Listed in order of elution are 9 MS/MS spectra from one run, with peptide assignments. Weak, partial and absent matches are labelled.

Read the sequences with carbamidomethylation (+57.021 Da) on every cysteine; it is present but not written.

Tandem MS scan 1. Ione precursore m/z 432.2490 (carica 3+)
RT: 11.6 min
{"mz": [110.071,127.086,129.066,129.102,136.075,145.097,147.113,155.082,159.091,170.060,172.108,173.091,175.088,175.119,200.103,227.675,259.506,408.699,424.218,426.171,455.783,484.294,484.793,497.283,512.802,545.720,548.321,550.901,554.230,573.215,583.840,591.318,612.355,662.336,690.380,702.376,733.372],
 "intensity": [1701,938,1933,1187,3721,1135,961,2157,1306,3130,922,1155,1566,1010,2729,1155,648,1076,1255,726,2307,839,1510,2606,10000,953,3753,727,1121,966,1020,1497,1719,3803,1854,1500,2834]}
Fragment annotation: no ion series assigned
Best candidate: none found

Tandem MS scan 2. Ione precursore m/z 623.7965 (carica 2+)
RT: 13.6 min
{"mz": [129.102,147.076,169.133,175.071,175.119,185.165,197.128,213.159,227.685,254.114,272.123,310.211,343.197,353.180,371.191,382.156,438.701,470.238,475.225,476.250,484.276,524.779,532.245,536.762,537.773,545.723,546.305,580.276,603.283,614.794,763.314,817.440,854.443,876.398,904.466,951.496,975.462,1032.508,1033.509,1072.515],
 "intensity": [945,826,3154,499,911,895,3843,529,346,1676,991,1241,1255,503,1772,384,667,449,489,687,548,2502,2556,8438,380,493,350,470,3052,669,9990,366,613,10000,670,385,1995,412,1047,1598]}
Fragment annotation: 147.076 = a(2) | 169.133 = internal PV-28 | 175.071 = b(2) | 175.119 = y(1) | 197.128 = internal PV | 254.114 = b(3)-18 | 272.123 = b(3) | 343.197 = a(4) | 353.180 = b(4)-18 | 371.191 = b(4) | 438.701 = y(8)^2 | 536.762 = y(10)^2 | 580.276 = y(11)^2 | 614.794 = p-18^2 | 876.398 = y(8) | 975.462 = y(9) | 1072.515 = y(10)
Best candidate: SSPVQQGPGM[+15.9949]SR
Reliability: fair, 70%

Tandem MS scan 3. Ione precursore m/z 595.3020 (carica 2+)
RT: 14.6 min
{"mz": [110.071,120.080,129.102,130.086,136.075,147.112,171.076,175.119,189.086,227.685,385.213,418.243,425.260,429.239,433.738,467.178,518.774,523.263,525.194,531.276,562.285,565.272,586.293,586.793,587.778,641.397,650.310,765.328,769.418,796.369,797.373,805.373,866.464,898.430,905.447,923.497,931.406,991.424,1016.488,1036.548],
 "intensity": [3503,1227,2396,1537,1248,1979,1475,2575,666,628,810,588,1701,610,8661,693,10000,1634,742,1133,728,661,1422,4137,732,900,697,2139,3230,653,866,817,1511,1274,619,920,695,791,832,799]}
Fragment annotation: no ion series assigned
Best candidate: no reliable match

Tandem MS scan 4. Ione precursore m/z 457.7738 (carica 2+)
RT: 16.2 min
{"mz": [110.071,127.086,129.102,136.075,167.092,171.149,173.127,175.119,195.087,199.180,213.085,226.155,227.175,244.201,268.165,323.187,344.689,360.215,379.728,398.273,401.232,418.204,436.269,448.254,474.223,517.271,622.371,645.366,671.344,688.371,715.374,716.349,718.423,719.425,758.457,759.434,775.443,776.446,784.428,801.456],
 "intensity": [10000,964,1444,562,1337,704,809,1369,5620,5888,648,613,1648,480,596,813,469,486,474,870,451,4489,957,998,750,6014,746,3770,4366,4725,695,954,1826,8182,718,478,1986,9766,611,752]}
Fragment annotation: 175.119 = y(1) | 398.273 = b(4) | 517.271 = y(4)
Best candidate: KLGVDVQR
Reliability: speculative, 15%
Lower-ranked matches: LIEQAKGR [speculative, 10%]
The evidence is split between these peptides.

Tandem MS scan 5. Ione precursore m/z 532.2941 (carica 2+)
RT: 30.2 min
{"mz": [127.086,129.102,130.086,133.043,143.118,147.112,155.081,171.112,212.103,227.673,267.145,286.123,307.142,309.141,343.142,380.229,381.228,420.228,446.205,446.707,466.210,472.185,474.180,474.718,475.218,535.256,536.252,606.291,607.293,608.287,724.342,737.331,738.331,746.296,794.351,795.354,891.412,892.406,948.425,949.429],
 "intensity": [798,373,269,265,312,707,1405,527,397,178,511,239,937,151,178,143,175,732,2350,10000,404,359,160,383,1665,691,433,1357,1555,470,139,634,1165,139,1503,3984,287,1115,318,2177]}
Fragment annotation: no ion series assigned
Best candidate: unknown
Several fragments fit a peptide of similar m/z: LGPGMADICK/2 at m/z 531.26, with 147.112 = y(1) | 171.112 = b(2) | 307.142 = y(2) | 420.228 = y(3) | 535.256 = y(4) | 606.291 = y(5) | 737.331 = y(6) | 794.351 = y(7) | 891.412 = y(8) | 948.425 = y(9)

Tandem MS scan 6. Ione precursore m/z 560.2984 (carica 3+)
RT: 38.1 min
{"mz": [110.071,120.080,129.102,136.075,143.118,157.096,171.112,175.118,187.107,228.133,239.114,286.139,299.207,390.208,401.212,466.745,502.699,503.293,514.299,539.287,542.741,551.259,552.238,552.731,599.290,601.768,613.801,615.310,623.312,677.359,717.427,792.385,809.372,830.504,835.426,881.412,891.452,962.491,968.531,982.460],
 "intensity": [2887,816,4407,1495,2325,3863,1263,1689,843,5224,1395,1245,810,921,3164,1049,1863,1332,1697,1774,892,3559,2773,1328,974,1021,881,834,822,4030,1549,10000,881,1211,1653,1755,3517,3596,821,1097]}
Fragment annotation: no ion series assigned
Best candidate: no confident match
Several fragments fit a peptide of similar m/z: GVAVDYLPER/2 at m/z 559.80, with 157.096 = b(2) | 175.118 = y(1) | 228.133 = b(3) | 401.212 = y(3) | 514.299 = y(4) | 677.359 = y(5) | 792.385 = y(6) | 891.452 = y(7) | 962.491 = y(8)

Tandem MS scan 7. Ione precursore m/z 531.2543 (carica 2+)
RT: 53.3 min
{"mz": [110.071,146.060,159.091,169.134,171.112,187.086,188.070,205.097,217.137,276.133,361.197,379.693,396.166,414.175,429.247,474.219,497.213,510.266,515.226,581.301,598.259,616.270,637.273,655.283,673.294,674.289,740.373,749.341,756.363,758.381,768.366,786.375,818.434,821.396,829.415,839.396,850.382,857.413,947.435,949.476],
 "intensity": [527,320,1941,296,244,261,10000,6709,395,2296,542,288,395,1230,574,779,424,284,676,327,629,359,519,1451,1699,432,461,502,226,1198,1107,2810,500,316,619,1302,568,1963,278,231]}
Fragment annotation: no ion series assigned
Best candidate: unknown

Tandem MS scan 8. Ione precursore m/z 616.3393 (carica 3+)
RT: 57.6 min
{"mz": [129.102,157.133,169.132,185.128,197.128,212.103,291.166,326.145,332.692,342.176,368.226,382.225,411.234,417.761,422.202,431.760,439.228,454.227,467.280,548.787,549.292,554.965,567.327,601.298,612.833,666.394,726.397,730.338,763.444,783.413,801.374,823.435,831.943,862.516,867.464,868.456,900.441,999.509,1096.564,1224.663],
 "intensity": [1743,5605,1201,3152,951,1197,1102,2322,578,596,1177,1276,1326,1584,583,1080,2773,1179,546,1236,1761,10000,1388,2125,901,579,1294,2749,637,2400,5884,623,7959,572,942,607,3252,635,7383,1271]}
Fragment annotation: no ion series assigned
Best candidate: unassigned

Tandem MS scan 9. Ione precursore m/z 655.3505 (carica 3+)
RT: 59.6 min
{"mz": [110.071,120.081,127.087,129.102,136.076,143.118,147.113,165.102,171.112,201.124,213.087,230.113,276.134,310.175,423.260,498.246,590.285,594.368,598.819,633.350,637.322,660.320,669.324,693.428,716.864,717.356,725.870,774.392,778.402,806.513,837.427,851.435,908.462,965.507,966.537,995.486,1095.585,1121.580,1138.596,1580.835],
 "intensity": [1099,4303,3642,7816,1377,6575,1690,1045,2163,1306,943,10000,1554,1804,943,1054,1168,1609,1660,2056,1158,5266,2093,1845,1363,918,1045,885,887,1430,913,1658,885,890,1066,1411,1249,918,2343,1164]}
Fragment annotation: no ion series assigned
Best candidate: no peptide assigned

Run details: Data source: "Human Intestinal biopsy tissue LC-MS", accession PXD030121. Sample from Homo sapiens. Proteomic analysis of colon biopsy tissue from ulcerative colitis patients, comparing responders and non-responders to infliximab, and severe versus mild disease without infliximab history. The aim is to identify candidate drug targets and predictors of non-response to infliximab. Sample details: material: colon biopsy tissue; clinical group: severe ulcerative colitis; treatment: none (no infliximab history). Proteolytic enzyme: trypsin. Acquisition details: instrument Orbitrap Exploris 480, fragmentation HCD.